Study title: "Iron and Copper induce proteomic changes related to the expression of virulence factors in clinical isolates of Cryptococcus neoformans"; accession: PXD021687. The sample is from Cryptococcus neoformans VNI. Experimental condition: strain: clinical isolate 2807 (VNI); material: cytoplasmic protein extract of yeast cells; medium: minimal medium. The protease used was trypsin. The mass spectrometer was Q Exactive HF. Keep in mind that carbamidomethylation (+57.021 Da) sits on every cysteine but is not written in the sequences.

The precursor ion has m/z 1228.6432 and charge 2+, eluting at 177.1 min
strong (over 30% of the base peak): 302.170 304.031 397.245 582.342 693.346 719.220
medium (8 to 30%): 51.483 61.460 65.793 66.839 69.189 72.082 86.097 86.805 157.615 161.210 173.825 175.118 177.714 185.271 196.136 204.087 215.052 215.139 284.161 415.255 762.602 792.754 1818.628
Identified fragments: 175.118 -> y1, 582.342 -> y4, 302.170 -> b3, 415.255 -> b4, 693.346 -> b6, 284.161 -> b3-H2O, 397.245 -> b4-H2O, 72.082 -> imm(V), 86.097 -> imm(L/I)
Putative IDs:
1. TVTIYDPSAVEIADLGTQFFLR	60%
2. another sequence or form	40%
Precursor neutral mass: 2455.272 Da